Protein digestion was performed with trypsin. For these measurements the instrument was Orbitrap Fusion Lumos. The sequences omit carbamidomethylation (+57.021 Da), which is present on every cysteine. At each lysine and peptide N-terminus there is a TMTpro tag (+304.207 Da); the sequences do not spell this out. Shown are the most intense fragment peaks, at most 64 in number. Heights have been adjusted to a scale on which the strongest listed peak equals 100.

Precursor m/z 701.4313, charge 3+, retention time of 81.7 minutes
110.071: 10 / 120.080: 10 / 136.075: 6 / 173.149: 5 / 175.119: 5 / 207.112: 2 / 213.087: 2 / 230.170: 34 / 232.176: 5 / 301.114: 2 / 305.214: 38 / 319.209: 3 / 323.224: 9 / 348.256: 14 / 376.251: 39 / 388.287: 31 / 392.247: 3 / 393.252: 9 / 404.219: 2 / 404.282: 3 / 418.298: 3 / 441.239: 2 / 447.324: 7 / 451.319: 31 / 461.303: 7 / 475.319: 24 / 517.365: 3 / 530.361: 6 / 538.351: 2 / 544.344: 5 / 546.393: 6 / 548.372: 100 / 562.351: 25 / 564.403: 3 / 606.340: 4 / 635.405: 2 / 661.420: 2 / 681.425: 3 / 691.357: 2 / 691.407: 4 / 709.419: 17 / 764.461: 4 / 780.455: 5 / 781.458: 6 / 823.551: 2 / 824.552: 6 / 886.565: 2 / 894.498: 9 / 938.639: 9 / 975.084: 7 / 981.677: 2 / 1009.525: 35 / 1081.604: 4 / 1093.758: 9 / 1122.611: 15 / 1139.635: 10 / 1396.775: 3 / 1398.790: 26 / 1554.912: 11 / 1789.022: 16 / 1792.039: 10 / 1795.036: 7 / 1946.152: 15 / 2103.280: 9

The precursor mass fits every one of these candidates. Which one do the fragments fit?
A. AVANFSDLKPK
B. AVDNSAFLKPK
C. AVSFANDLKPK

C (AVSFANDLKPK).

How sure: 99%
Peak annotations:
548.372: y2
376.251: b1
305.214: cleaved tag
1009.525: b7
451.319: y1
562.351: b3
475.319: b2
709.419: b4
1122.611: b8
348.256: a1
1554.912: b9
120.080: immonium F
1093.758: y4
894.498: b6
447.324: a2
530.361: y2-18
546.393: internal-LK
544.344: b3-18
780.455: b5
691.407: b4-18
681.425: a4
661.420: internal-DLK
301.114: internal-AND